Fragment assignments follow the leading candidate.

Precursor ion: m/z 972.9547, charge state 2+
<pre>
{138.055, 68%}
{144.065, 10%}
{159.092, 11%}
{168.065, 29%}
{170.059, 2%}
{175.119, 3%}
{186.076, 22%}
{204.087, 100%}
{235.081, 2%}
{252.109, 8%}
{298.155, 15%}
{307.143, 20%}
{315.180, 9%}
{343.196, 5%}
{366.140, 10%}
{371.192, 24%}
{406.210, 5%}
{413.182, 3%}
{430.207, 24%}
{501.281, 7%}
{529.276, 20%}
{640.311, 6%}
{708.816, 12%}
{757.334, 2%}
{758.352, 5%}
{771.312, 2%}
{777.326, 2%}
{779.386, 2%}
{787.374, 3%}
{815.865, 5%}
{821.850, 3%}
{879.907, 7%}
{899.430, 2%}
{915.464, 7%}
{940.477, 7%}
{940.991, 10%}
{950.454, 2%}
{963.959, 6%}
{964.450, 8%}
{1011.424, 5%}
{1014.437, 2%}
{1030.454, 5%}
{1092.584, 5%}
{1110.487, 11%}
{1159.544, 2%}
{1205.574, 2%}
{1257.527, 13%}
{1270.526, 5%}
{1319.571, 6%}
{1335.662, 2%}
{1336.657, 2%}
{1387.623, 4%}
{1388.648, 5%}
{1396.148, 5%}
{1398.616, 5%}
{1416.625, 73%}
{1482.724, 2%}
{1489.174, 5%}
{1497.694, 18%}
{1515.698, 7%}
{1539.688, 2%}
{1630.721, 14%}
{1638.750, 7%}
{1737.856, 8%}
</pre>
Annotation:
- 307.143: y2 +C(+57.02)K
- 406.210: y3 +V
- 640.311: y5 +SF
- 787.374: y6 +F
- 1159.544: y9 +EDK
- 1319.571: y10 +C(+57.02)
- 1416.625: y11 +P
- 708.816: y11++
- 1515.698: y12 +V
- 758.352: y12++
- 1630.721: y13 +D
- 815.865: y13++
- 879.907: y14++ +K
- 315.180: b2 +WK
- 430.207: b3 +D
- 529.276: b4 +V
- 1539.688: b12
- 1638.750: b13 +V
- 1398.616: y11-H2O
- 1497.694: y12-H2O
- 298.155: b2-NH3
- 413.182: b3-NH3
- 501.281: a4
- 343.196: KDV internal
- 777.326: PC(+57.02)EDKF internal
- 159.092: W immonium
Rank 1: WKDVPC(+57.02)EDKFSFVC(+57.02)K
Posterior probability: 99%
PTMs: carbamidomethylation on C6 and carbamidomethylation on C14
Chemical formula: C88H129N21O25S2
Theoretical neutral mass: 1943.8910 Da
Precursor error: +2.0 ppm
Cleavages seen: 10 of 14
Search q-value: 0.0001
Taxon: Homo sapiens
Order not fixed by the main ion series: E7-K9, S11-F12, C14-K15

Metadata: The proteins underwent trypsin digestion.